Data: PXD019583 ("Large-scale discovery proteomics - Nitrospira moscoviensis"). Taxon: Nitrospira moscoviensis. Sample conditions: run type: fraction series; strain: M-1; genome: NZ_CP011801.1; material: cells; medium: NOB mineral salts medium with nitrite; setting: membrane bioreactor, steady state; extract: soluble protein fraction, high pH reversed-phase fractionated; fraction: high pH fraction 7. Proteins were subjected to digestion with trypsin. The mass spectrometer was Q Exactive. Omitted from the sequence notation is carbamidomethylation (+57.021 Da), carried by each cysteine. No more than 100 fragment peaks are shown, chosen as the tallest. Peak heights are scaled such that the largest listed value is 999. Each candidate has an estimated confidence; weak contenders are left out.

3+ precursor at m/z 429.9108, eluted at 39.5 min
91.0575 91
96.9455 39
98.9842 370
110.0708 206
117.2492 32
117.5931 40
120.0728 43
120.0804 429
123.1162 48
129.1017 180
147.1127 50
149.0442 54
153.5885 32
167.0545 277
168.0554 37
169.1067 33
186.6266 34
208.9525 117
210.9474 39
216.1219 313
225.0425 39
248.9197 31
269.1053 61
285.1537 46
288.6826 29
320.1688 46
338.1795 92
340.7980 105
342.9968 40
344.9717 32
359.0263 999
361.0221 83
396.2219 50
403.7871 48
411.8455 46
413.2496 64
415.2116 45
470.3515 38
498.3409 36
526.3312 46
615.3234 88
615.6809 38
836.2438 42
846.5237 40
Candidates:
  KQGVLFSLHMK [99%]
Explained intensity: 30%; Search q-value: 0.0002; Protein match: Isocitrate dehydrogenase [NADP] (idh, A0A0K2G8E9); Precursor neutral mass: 1286.711 Da
Explained peaks: 110.0708: imm. H; 120.0804: b(2)-H2O++; 129.1017: y(1)-H2O+; 147.1127: y(1)+; 285.1537: int. QGV; 320.1688: int. SLH-H2O; 338.1795: int. SLH; 396.2219: b(4)-NH3+; 413.2496: b(4)+; 415.2116: y(3)+; 498.3409: a(5)+; 526.3312: b(5)+; 615.3234: y(5)+